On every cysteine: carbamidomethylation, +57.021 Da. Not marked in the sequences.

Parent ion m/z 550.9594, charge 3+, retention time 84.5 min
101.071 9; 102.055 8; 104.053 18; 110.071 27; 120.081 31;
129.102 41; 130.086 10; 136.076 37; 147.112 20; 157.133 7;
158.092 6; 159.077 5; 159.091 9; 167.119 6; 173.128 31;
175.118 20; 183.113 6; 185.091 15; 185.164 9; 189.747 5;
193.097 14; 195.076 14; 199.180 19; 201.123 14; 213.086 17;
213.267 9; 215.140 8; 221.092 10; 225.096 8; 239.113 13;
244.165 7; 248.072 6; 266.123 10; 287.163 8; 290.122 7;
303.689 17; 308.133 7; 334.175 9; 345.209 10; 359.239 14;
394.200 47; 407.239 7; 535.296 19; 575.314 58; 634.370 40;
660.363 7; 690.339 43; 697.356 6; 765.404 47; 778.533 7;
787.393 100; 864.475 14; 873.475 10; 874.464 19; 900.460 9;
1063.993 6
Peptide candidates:
1) GVLHQVMVPDSEALR: firm
Formula: C71H119N21O22S; Calculated monoisotopic mass: 1649.8559 Da; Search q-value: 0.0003; From protein: DnaJ homolog subfamily C member 11 (Dnajc11, Q5U458); Species: Mus musculus; Measured neutral mass: 1649.856 Da; Order not shown by the fragments: G1-H4, S11-E12, A13-L14
Annotated peaks: 101.071 [immonium Q] | 102.055 [immonium E] | 104.053 [immonium M] | 110.071 [immonium H] | 129.102 [a2] | 158.092 [y1-NH3] | 175.118 [y1] | 185.091 [internal PD-CO] | 213.086 [internal PD] | 266.123 [internal HQ] | 359.239 [y3] | 394.200 [y7(2+)] | 407.239 [b4] | 535.296 [b5] | 575.314 [y5] | 634.370 [b6] | 690.339 [y6] | 765.404 [b7] | 787.393 [y7] | 864.475 [b8]

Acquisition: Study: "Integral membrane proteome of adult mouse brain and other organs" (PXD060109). This sample is of Mus musculus origin. Recorded for this sample: genotype: wild type; material: spleen; extract: integral membrane fraction (carbonate-extracted); time: adult. Digestion was done with trypsin.